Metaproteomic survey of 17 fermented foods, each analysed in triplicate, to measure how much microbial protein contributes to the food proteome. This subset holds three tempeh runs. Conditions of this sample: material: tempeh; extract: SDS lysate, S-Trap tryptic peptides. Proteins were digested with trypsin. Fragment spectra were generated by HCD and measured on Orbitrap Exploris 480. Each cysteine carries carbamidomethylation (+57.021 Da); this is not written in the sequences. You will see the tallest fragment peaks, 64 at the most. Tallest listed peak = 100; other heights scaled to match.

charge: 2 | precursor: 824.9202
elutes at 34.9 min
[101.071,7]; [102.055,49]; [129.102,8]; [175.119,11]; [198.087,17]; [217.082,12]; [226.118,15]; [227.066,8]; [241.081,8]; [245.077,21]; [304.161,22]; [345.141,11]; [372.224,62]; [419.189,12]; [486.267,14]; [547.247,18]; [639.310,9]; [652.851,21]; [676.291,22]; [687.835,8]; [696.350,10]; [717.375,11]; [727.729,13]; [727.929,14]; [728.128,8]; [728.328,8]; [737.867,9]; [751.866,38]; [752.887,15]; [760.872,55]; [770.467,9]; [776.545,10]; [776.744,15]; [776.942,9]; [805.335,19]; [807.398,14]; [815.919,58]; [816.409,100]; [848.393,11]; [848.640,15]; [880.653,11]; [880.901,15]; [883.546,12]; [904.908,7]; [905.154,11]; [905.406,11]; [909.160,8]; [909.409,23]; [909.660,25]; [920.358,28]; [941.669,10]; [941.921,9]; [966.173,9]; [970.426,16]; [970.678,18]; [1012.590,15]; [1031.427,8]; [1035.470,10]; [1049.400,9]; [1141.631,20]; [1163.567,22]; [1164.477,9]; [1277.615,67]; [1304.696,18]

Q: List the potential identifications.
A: GSAEYEELRKNPQK 99%

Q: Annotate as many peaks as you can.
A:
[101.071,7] imm Q; [102.055,49] imm E; [129.102,8] y1-H2O; [175.119,11] ?; [198.087,17] b3-H2O; [217.082,12] ?; [226.118,15] PQ internal; [227.066,8] ?; [241.081,8] ?; [245.077,21] ?; [304.161,22] ?; [345.141,11] b4; [372.224,62] y3; [419.189,12] ?; [486.267,14] y4; [547.247,18] ?; [639.310,9] b11²⁺; [652.851,21] y10²⁺; [676.291,22] ?; [687.835,8] b12²⁺; [696.350,10] ?; [717.375,11] y11²⁺; [727.729,13] ?; [727.929,14] ?; [728.128,8] ?; [728.328,8] ?; [737.867,9] ?; [751.866,38] b13²⁺; [752.887,15] y12²⁺; [760.872,55] ?; [770.467,9] y6; [776.545,10] ?; [776.744,15] ?; [776.942,9] ?; [805.335,19] ?; [807.398,14] ?; [815.919,58] p-H2O²⁺; [816.409,100] p-NH3²⁺; [848.393,11] ?; [848.640,15] ?; [880.653,11] ?; [880.901,15] ?; [883.546,12] y7; [904.908,7] ?; [905.154,11] ?; [905.406,11] ?; [909.160,8] ?; [909.409,23] ?; [909.660,25] ?; [920.358,28] ?; [941.669,10] ?; [941.921,9] ?; [966.173,9] ?; [970.426,16] ?; [970.678,18] ?; [1012.590,15] y8; [1031.427,8] ?; [1035.470,10] b9; [1049.400,9] ?; [1141.631,20] y9; [1163.567,22] b10; [1164.477,9] ?; [1277.615,67] b11; [1304.696,18] y10

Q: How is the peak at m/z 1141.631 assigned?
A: That's y9 at m/z 1141.631, in other words the last 9 residues (EELRKNPQK), charge 1+.

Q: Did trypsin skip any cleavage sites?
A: Missed after R9 and K10; count 2.

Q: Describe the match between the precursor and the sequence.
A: The expected m/z is 824.9181, making the error +2.5 ppm.